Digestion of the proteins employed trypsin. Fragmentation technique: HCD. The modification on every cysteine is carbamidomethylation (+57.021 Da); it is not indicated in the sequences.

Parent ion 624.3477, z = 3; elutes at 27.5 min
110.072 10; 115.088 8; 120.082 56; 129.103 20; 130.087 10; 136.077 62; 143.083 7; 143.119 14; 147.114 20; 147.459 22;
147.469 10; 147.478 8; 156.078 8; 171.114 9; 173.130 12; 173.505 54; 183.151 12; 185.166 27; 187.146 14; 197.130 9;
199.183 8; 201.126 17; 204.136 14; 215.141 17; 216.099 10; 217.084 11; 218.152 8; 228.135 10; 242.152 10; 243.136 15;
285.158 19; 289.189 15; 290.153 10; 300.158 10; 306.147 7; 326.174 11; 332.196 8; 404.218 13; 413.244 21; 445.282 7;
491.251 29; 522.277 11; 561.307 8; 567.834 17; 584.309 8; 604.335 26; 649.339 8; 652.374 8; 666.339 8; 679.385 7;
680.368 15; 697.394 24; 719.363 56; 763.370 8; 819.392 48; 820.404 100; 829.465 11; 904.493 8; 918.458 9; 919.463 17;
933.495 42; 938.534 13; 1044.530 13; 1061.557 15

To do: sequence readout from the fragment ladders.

In neutral form, the 3+ precursor at m/z 624.3477 has a mass of 1870.021 Da.

y series (read from the C-terminus; start 19.018, water plus a proton):
y1 147.114: +128.096 = K
y2 218.152: +71.038 = A
y3 289.189: +71.037 = A
y4 404.218: +115.029 = D
y5 491.251: +87.033 = S
y6 604.335: +113.084 = L/I
y7 719.363: +115.028 = D
y8 820.404: +101.041 = T
y9 933.495: +113.091 = L/I
y10 1061.557: +128.062 = Q
Whole peptide (MH+) minus the last y ion: 809.47 = unidentified residues

The b series goes from the N-terminus, and its starting value is a proton (1.007):
b2 171.114: +170.107 = a gap that could be A + V, or G + L/I
b4 413.244: +242.130 = a gap that could be E + L/I, or K + N
b 697.394: +284.150 = a gap that could be Q + R
b 938.534: +241.140 = a gap that could be L/I + Q

The complement of y 1061.557 lies 113.08 from b 697.394: L/I

These steps get as far as <gap 170.107><gap 242.130><gap 284.150>LQLTDLSDAAK, leaving the gaps open. Each L may be isoleucine.

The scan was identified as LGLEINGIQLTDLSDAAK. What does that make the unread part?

- LG: calculated 170.106, observed 170.107
- LE: calculated 242.127, observed 242.130
- ING: calculated 284.148, observed 284.150
Peptide mass: 1870.005 Da (calculated).

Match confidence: 99%
Fragment assignments: 115.088 [AA-CO internal], 129.103 [y1-H2O], 130.087 [y1-NH3], 143.083 [AA internal], 143.119 [a2], 147.114 [y1], 171.114 [b2], 187.146 [LT-CO internal], 197.130 [LT-H2O internal], 201.126 [y2-NH3], 215.141 [LT internal], 217.084 [TD internal], 218.152 [y2], 228.135 [IN internal], 242.152 [IQ internal], 243.136 [LE internal], 285.158 [ING internal], 289.189 [y3], 300.158 [GLE internal], 404.218 [y4], 413.244 [b4], 491.251 [y5], 522.277 [y10-H2O++], 604.335 [y6], 679.385 [b7-H2O], 680.368 [b7-NH3], 697.394 [b7], 719.363 [y7], 820.404 [y8], 933.495 [y9], 938.534 [b9], 1044.530 [y10-NH3], 1061.557 [y10]